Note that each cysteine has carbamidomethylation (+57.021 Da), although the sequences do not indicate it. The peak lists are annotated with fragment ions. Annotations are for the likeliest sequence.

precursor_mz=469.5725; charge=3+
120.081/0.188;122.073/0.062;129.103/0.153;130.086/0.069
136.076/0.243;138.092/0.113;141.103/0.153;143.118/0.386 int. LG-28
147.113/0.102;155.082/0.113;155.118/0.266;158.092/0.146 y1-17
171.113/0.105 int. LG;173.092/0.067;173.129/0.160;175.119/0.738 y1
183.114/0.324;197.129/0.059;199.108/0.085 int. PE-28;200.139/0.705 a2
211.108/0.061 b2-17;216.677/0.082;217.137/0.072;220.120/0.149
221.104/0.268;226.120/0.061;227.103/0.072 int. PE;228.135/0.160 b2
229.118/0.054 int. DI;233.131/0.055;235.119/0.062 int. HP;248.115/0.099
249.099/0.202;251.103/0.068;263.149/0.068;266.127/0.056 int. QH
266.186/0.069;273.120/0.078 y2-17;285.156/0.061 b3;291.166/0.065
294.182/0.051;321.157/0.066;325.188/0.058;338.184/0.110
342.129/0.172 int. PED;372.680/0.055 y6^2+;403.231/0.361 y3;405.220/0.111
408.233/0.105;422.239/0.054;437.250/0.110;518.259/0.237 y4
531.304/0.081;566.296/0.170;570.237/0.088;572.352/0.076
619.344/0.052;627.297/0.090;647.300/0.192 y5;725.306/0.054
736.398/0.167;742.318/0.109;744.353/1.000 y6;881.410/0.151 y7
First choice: NLGIQHPEDIDR
Confidence: 0.99
Molecular formula: C59H95N19O21; Share of listed intensity explained: 50%; Backbone bonds with an ion: 8 of 11; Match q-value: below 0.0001; Taxon: Proteus mirabilis

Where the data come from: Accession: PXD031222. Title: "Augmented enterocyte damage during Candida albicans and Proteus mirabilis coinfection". The study's record names Candida albicans and Proteus mirabilis HI4320. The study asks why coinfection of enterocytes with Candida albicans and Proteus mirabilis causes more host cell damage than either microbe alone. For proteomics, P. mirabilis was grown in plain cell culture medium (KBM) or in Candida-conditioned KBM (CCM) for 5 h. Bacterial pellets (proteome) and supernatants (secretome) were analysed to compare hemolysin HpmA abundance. Experimental condition: strain: HI4320; medium: KBM cell culture medium; treatment: none (unconditioned medium); time: 5 h. Proteins were proteolysed with trypsin. The mass spectrometer was Q Exactive HF.